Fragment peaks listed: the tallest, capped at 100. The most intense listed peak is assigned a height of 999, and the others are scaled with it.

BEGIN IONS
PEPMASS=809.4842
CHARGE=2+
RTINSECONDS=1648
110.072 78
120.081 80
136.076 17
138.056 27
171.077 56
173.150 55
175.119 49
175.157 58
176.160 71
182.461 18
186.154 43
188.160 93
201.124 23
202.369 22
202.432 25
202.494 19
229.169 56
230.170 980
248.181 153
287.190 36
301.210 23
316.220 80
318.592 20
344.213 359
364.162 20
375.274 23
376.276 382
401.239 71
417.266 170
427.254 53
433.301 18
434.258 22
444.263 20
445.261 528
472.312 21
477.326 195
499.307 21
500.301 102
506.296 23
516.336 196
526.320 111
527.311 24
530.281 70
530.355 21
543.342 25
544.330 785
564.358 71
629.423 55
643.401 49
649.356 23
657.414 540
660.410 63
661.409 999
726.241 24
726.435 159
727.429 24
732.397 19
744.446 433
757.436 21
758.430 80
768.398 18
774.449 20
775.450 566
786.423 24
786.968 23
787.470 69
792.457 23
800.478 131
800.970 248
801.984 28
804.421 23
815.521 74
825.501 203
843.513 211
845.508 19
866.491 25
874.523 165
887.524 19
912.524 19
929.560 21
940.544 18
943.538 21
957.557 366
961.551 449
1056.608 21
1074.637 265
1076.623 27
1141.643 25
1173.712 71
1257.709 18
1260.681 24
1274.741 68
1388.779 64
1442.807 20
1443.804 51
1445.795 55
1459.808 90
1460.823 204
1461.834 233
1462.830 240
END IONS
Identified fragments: 201.124: internal TV, 230.170: whole tag, 316.220: a1, 344.213: b1, 376.276: y1, 401.239: internal TVIS, 417.266: a2, 427.254: b2-H2O, 445.261: b2, 477.326: y2, 516.336: a3, 526.320: b3-H2O, 544.330: b3, 564.358: y3, 629.423: a4, 643.401: y4-H2O, 657.414: b4, 661.409: y4, 726.435: b5-H2O, 744.446: b5, 757.436: y5-H2O, 758.430: y5-NH3, 775.450: y5, 800.478: parent-H2O^2, 800.970: parent-NH3^2, 815.521: a6, 825.501: b6-H2O, 843.513: b6, 874.523: y6, 929.560: a7, 943.538: y7-H2O, 957.557: b7, 961.551: y7, 1074.637: y8, 1141.643: b9, 1173.712: y9
Match: [+229.1629]-NTVISVNPSTK[+229.1629], probability 99%
Modified residues: a TMT 6/10/11-plex tag on the N-terminus and a TMT 6/10/11-plex tag on K11 | Chemical formula: C65[13C]8H126N16[15N]2O22 | Theoretical neutral mass: 1616.9503 Da | Precursor mass error: +2.2 ppm | From protein: Vascular cell adhesion protein 1 (VCAM1, P19320) | Protein's organism: Homo sapiens | Precursor neutral mass: 1616.954 Da

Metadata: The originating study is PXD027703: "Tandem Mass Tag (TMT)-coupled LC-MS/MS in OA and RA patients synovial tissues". The sample under study is from Homo sapiens. Sample conditions: run type: fraction series; material: synovial tissue; mixed groups: rheumatoid arthritis pools and osteoarthritis pools; extract: high pH reversed-phase peptide fraction. Proteins were proteolysed with trypsin. Recorded with HCD fragmentation (instrument: Q Exactive).